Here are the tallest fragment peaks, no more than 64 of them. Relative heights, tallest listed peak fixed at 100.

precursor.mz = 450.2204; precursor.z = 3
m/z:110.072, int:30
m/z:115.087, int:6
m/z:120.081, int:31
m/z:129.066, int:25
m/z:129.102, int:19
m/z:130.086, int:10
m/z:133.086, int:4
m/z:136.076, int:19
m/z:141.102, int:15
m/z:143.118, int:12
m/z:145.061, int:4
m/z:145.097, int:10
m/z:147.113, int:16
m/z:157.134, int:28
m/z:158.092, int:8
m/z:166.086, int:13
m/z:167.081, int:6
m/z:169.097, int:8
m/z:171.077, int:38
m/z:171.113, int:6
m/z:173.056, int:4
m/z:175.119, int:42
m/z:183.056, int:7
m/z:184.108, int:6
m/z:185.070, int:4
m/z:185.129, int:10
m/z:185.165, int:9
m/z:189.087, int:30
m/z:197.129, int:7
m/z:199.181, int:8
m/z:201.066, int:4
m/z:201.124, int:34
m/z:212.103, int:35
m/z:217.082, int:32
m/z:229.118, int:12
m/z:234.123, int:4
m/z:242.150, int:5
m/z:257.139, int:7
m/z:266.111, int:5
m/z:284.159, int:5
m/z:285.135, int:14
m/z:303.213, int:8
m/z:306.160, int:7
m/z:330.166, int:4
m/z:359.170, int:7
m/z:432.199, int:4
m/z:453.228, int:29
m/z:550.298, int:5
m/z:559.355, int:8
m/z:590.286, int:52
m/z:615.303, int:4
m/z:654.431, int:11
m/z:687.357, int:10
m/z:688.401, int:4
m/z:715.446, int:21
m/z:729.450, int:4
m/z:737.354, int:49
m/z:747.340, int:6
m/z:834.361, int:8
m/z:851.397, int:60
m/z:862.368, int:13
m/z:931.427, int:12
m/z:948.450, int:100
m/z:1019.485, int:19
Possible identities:
- TDIAPNFHFMR - 99%
Mods: none
Elemental formula: C61H89N17O16S
Explained intensity: 66%
Bond coverage: 9 of 10
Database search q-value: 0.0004
Precursor neutral mass: 1347.639 Da
Peak identities:
- 110.072: immonium H
- 120.081: immonium F
- 141.102: int AP-CO
- 157.134: int IA-CO
- 158.092: y1-NH3+
- 169.097: int AP
- 175.119: y1+
- 184.108: int PN-CO
- 185.129: int IA
- 189.087: a2+
- 201.124: int DI-CO
- 212.103: int PN
- 217.082: b2+
- 229.118: int DI
- 257.139: int FH-CO
- 285.135: int FH
- 306.160: y2+
- 330.166: b3+
- 359.170: int PNF
- 453.228: y3+
- 590.286: y4+
- 615.303: y10-H2O++
- 737.354: y5+
- 851.397: y6+
- 931.427: y7-NH3+
- 948.450: y7+
- 1019.485: y8+

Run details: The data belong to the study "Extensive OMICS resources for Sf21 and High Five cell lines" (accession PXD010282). Organisms in this study: Spodoptera frugiperda and Trichoplusia ni. Conditions of this sample: strain: Sf21; material: cells; extract: tryptic peptides, high pH reversed-phase prefractionated; method: MaxQuant Andromeda peak list, HCD FTMS. Proteolytic enzyme: trypsin. Where isotope peaks gave a fragment's charge, it was converted to its singly charged m/z.